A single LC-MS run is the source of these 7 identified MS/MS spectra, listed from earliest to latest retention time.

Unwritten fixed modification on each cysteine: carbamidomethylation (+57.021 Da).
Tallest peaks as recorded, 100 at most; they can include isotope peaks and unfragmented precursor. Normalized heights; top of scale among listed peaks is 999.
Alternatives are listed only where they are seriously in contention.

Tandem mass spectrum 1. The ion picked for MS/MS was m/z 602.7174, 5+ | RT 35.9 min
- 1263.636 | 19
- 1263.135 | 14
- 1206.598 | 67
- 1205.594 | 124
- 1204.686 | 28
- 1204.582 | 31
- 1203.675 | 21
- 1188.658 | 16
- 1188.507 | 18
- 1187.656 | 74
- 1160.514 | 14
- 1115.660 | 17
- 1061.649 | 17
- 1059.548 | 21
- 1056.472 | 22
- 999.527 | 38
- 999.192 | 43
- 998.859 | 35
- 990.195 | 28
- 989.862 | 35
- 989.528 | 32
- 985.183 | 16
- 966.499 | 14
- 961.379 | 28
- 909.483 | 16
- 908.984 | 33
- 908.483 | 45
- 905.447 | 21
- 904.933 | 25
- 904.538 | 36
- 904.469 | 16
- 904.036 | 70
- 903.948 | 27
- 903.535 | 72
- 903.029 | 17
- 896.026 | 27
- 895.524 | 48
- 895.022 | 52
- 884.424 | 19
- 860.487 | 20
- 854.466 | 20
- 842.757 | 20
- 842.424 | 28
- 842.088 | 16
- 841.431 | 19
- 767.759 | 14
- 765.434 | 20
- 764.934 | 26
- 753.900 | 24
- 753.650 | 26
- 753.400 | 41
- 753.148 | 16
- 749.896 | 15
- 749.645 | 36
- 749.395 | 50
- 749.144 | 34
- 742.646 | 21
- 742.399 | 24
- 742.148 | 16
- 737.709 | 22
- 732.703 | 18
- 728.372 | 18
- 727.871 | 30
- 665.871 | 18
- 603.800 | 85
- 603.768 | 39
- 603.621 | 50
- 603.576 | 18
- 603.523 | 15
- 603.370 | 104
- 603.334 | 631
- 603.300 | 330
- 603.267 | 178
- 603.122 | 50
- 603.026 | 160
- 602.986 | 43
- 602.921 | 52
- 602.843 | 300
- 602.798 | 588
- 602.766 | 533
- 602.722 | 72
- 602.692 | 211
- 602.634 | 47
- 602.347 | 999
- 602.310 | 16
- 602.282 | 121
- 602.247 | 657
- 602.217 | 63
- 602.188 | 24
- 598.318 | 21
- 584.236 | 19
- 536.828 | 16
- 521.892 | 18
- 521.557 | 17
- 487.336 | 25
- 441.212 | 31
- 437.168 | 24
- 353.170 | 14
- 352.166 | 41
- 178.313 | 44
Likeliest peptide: RIISSIEQKEENKGGEDKLKM(+15.99)IREY
Estimated confidence: 0.99
Calculated mass: 3008.5601 Da
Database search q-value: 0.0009
Measured neutral mass: 3008.551 Da
Fragment annotation: [(727.871, "y12²⁺"), (737.709, "y18³⁺"), (598.318, "z9²⁺"), (905.447, "z15²⁺"), (842.088, "z21³⁺"), (487.336, "c4"), (536.828, "c9²⁺"), (665.871, "c11²⁺"), (908.483, "c16²⁺"), (602.722, "p⁵⁺"), (753.148, "p⁴⁺"), (728.372, "y12²⁺ 13C"), (753.400, "p⁴⁺ 13C"), (753.650, "p⁴⁺ 13C2"), (753.900, "p⁴⁺ 13C3"), (842.424, "z21³⁺ 13C"), (842.757, "z21³⁺ 13C2"), (908.984, "c16²⁺ 13C"), (909.483, "c16²⁺ 13C2")]

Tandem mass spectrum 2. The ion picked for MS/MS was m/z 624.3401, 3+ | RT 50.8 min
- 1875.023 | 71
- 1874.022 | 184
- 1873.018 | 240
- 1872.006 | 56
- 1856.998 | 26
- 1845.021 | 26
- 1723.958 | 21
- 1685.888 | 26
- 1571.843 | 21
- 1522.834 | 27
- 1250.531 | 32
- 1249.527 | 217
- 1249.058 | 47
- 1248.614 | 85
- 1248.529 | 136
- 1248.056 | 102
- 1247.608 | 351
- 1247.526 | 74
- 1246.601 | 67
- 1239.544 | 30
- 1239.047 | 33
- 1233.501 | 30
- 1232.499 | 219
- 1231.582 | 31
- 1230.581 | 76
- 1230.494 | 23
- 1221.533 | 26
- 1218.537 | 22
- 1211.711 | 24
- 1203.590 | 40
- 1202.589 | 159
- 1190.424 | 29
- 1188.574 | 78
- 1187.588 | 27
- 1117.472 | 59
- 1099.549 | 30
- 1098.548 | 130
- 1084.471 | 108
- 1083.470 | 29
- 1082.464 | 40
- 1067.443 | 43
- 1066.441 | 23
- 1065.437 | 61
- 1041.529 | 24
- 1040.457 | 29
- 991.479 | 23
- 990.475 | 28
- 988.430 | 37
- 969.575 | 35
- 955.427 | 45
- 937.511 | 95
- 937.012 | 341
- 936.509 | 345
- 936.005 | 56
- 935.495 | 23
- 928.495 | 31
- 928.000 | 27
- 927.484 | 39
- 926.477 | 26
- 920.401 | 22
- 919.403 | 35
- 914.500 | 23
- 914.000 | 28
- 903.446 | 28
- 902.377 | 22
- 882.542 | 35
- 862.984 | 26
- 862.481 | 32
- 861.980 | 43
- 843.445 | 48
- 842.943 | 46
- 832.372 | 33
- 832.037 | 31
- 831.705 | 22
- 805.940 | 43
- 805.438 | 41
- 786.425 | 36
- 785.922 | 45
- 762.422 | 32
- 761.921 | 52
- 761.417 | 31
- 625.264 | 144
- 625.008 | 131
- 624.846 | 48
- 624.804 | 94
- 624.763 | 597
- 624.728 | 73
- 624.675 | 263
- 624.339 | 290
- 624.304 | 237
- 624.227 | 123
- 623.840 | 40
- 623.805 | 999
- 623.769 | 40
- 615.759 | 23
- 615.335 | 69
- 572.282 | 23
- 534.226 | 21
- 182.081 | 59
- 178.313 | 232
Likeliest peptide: GLNELKPISKGGHSSSLF
Estimated confidence: 0.90
Calculated mass: 1869.9949 Da
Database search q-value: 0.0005
Measured neutral mass: 1869.998 Da
Fragment annotation: [(903.446, "z9"), (990.475, "z10"), (785.922, "z15²⁺"), (842.943, "z16²⁺"), (882.542, "c8"), (969.575, "c9"), (1211.711, "c12"), (1522.834, "c15"), (761.921, "c15²⁺"), (805.438, "c16²⁺"), (861.980, "c17²⁺"), (991.479, "z10+H"), (1571.843, "z15+H"), (1685.888, "z16+H"), (624.339, "p³⁺"), (936.005, "p²⁺"), (624.675, "p³⁺ 13C"), (762.422, "c15²⁺ 13C"), (786.425, "z15²⁺ 13C"), (805.940, "c16²⁺ 13C"), (843.445, "z16²⁺ 13C"), (862.481, "c17²⁺ 13C"), (862.984, "c17²⁺ 13C2")]

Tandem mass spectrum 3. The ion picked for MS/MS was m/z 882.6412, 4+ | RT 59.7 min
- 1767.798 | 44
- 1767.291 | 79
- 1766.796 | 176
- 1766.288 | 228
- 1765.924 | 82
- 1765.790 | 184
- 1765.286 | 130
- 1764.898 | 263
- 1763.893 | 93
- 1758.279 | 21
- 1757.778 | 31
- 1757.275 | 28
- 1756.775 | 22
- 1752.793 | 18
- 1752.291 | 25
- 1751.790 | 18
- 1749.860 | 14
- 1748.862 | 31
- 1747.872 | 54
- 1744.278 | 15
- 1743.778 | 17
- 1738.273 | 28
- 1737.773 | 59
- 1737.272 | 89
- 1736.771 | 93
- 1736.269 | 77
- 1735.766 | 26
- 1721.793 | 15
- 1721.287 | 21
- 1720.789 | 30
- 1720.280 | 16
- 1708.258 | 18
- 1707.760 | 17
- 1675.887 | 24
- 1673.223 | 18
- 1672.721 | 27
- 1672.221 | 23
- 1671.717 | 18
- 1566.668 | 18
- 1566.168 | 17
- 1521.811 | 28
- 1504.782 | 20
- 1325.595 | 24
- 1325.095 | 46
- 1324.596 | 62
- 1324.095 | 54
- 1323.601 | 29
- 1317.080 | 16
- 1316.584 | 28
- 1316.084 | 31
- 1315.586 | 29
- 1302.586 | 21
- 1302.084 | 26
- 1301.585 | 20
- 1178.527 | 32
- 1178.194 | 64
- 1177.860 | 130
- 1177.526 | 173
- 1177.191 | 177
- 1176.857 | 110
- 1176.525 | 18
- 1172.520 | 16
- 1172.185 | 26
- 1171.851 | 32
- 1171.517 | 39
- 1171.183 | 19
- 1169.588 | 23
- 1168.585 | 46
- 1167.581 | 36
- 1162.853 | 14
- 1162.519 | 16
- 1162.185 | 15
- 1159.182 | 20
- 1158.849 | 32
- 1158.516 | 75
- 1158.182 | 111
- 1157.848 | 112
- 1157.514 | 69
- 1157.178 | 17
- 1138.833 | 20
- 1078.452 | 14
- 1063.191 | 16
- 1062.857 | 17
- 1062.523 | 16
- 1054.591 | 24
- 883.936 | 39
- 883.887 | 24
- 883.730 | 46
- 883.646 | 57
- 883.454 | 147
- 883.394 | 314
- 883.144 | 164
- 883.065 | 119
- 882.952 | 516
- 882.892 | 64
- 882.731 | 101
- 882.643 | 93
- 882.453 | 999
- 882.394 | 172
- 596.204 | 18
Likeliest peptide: GIGPGAATRGSGVGECGDHPCLPNPCHGGAPCQNL
Estimated confidence: 0.90
Calculated mass: 3526.5347 Da
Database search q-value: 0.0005
Measured neutral mass: 3526.536 Da
Fragment annotation: [(1752.793, "c19-H"), (882.643, "p⁴⁺"), (1176.525, "p³⁺"), (882.892, "p⁴⁺ 13C"), (883.144, "p⁴⁺ 13C2"), (883.394, "p⁴⁺ 13C3")]

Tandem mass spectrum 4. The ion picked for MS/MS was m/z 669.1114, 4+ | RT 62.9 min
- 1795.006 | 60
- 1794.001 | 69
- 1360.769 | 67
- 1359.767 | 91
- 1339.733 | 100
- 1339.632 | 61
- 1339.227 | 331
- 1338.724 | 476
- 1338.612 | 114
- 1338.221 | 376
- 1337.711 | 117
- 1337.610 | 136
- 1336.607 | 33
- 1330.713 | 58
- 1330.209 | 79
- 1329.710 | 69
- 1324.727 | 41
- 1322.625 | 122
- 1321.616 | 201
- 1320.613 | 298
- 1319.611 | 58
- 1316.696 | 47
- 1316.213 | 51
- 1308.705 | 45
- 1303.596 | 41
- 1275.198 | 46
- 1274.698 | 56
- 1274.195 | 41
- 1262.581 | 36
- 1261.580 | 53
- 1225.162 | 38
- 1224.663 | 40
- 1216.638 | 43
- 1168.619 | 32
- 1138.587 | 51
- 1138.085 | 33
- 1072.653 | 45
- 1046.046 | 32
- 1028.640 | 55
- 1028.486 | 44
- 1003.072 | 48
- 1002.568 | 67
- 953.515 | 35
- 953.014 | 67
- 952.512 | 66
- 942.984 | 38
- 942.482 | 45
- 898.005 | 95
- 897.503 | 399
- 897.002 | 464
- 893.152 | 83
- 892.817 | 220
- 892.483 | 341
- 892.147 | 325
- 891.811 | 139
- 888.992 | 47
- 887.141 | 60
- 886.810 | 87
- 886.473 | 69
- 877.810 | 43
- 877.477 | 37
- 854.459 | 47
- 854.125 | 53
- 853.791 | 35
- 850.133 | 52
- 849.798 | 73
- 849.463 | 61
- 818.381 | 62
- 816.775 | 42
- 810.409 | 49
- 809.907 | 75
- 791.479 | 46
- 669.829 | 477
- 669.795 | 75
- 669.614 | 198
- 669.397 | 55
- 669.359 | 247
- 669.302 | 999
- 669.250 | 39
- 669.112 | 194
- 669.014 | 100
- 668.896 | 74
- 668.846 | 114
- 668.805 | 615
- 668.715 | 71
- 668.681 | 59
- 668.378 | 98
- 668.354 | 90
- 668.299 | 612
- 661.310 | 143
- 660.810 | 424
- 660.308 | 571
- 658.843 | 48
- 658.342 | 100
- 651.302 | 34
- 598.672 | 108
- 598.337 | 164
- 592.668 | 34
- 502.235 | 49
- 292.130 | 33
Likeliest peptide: (-17.03)-QVLGPKPALPAGTEDTAKEDAANRKL
Estimated confidence: 0.99
Calculated mass: 2672.4133 Da
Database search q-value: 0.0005
Measured neutral mass: 2672.416 Da
Fragment annotation: [(809.907, "y15²⁺"), (658.342, "z12²⁺"), (942.482, "z18²⁺"), (849.463, "z25³⁺"), (791.479, "c8"), (1072.653, "c11"), (1359.767, "c14"), (952.512, "c19²⁺"), (1138.085, "c23²⁺"), (853.791, "c25³⁺"), (669.112, "p⁴⁺"), (891.811, "p³⁺"), (658.843, "z12²⁺ 13C"), (669.359, "p⁴⁺ 13C"), (669.614, "p⁴⁺ 13C2"), (810.409, "y15²⁺ 13C"), (849.798, "z25³⁺ 13C"), (850.133, "z25³⁺ 13C2"), (854.125, "c25³⁺ 13C"), (854.459, "c25³⁺ 13C2"), (892.147, "p³⁺ 13C"), (892.483, "p³⁺ 13C2"), (892.817, "p³⁺ 13C3"), (942.984, "z18²⁺ 13C"), (953.014, "c19²⁺ 13C"), (953.515, "c19²⁺ 13C2"), (1138.587, "c23²⁺ 13C"), (1360.769, "c14 13C")]

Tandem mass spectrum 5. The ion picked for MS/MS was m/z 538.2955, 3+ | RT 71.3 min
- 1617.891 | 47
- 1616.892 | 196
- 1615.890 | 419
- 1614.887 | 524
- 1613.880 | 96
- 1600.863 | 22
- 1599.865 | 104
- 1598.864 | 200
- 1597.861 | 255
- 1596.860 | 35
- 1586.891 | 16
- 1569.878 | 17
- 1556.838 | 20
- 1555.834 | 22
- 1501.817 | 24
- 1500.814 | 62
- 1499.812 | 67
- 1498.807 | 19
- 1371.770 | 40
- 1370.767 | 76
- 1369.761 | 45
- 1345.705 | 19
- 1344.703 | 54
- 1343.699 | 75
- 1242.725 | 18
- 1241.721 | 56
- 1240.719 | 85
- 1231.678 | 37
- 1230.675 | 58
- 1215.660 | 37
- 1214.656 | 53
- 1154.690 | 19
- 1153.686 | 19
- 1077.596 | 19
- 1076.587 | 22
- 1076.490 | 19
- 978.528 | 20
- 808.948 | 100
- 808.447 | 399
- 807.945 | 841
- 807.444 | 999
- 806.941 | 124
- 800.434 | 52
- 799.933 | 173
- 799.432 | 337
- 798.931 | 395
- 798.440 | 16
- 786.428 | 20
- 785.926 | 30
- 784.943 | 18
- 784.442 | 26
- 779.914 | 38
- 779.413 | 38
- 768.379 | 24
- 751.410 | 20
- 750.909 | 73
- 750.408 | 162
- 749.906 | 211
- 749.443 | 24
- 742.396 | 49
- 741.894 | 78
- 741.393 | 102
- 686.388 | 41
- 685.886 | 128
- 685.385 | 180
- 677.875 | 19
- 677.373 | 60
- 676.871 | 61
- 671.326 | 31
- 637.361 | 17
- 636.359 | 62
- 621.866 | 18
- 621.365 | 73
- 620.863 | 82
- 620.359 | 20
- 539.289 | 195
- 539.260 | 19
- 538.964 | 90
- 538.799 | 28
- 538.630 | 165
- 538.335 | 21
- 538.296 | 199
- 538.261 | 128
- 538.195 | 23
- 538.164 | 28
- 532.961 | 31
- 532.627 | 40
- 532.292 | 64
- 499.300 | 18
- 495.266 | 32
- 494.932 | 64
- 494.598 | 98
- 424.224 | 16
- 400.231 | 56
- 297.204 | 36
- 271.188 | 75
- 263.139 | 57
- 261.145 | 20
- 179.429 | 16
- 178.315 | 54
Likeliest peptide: RPEVHLLPPPSEEL
Estimated confidence: 0.99
Calculated mass: 1611.8621 Da
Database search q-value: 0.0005
Measured neutral mass: 1611.865 Da
Fragment annotation: [(261.145, "y2"), (671.326, "y6"), (768.379, "y7"), (1230.675, "y11"), (978.528, "z9"), (1214.656, "z11"), (1343.699, "z12"), (676.871, "b12²⁺"), (741.393, "b13²⁺"), (271.188, "c2"), (400.231, "c3"), (499.300, "c4"), (636.359, "c5"), (749.443, "c6"), (1153.686, "c10"), (1240.719, "c11"), (620.863, "c11²⁺"), (1369.761, "c12"), (685.385, "c12²⁺"), (1498.807, "c13"), (749.906, "c13²⁺"), (1215.660, "z11+H"), (1344.703, "z12+H"), (532.292, "p-H2O³⁺"), (538.296, "p³⁺"), (806.941, "p²⁺"), (532.627, "p-H2O³⁺ 13C"), (532.961, "p-H2O³⁺ 13C2"), (538.630, "p³⁺ 13C"), (538.964, "p³⁺ 13C2"), (621.365, "c11²⁺ 13C"), (621.866, "c11²⁺ 13C2"), (637.361, "c5 13C"), (677.373, "b12²⁺ 13C"), (677.875, "b12²⁺ 13C2"), (685.886, "c12²⁺ 13C"), (686.388, "c12²⁺ 13C2"), (741.894, "b13²⁺ 13C"), (742.396, "b13²⁺ 13C2"), (750.408, "c13²⁺ 13C"), (750.909, "c13²⁺ 13C2"), (751.410, "c13²⁺ 13C3"), (1154.690, "c10 13C"), (1231.678, "y11 13C"), (1241.721, "c11 13C"), (1242.725, "c11 13C2"), (1345.705, "z12+H 13C")]

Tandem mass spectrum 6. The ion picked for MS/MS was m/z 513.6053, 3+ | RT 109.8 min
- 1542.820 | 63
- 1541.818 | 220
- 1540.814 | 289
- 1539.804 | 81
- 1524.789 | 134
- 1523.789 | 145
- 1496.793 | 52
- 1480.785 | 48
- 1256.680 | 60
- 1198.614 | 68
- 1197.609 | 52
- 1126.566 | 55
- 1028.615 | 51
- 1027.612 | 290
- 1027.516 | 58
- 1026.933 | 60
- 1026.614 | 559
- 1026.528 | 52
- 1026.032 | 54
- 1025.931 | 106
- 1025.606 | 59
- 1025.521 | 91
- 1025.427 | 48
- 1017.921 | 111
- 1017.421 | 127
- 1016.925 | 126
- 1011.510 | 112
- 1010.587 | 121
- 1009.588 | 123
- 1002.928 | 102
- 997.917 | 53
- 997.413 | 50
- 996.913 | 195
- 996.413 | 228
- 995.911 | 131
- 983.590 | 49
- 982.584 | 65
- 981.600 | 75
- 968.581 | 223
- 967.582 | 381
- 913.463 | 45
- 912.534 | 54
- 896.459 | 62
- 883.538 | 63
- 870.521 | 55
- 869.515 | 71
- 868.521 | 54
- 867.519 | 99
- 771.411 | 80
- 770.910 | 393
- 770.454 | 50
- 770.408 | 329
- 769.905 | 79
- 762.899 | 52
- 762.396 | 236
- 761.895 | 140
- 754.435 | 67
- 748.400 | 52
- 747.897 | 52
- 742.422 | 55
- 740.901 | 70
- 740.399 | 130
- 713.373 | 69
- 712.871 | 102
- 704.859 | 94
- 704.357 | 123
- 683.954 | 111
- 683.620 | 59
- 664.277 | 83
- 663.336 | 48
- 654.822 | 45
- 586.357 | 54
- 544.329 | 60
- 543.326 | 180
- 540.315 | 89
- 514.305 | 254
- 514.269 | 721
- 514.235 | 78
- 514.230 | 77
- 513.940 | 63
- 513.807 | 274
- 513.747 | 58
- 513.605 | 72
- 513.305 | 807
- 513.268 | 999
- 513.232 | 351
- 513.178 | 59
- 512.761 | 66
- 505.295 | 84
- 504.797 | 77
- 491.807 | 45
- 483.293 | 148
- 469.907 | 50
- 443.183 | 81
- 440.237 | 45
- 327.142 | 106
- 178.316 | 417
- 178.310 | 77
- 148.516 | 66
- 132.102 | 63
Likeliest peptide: EHRLIDDMVAQVL
Estimated confidence: 0.90
Calculated mass: 1537.7923 Da
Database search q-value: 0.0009
Measured neutral mass: 1537.794 Da
Fragment annotation: [(132.102, "y1"), (1256.680, "z11"), (654.822, "b11²⁺"), (704.357, "b12²⁺"), (440.237, "c3"), (896.459, "c7"), (1126.566, "c9"), (1197.609, "c10"), (663.336, "c11²⁺"), (712.871, "c12²⁺"), (513.605, "p³⁺"), (769.905, "p²⁺"), (513.940, "p³⁺ 13C"), (704.859, "b12²⁺ 13C"), (713.373, "c12²⁺ 13C"), (1198.614, "c10 13C")]

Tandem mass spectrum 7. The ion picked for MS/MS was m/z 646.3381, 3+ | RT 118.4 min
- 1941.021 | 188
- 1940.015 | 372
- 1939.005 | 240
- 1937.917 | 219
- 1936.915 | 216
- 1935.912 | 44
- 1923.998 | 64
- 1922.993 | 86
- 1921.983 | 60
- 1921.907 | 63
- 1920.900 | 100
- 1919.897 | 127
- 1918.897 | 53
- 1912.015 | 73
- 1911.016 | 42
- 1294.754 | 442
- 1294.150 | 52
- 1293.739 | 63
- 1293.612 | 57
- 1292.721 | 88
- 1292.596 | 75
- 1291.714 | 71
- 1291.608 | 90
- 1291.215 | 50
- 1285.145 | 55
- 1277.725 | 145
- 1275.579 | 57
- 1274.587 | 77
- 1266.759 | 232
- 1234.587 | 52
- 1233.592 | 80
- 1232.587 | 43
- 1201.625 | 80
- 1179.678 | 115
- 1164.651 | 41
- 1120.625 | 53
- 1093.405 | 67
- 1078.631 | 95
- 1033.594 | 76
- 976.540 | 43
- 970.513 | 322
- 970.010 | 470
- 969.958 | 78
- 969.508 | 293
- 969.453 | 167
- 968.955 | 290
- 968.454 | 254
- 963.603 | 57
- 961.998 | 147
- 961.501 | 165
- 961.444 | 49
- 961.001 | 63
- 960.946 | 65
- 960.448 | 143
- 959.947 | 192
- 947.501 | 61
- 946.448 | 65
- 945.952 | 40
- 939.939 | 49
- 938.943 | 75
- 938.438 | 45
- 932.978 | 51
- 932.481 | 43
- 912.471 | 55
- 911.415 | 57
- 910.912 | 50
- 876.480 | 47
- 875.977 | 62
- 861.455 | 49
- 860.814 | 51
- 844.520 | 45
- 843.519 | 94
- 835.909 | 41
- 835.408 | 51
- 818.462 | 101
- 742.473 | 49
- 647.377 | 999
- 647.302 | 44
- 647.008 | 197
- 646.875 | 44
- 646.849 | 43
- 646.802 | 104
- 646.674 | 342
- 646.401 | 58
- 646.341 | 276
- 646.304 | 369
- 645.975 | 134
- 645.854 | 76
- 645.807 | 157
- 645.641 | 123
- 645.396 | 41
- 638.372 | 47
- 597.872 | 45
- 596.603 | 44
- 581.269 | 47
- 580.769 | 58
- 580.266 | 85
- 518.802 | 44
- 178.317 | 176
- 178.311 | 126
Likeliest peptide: GESDELIGQKVAHALAEGL
Estimated confidence: 0.90
Calculated mass: 1935.9902 Da
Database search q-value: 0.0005
Measured neutral mass: 1935.992 Da
Fragment annotation: [(875.977, "y17²⁺"), (1120.625, "z11"), (932.481, "z18²⁺"), (646.341, "p³⁺"), (646.674, "p³⁺ 13C"), (876.480, "y17²⁺ 13C"), (932.978, "z18²⁺ 13C")]

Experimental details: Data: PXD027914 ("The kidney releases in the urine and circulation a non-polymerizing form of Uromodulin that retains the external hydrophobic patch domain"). The sample originates from Homo sapiens. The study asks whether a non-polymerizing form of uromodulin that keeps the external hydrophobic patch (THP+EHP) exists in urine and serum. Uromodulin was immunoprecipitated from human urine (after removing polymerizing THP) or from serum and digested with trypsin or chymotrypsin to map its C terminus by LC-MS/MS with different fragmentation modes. Digestion of the proteins employed chymotrypsin. Ions fragmented via EThcD.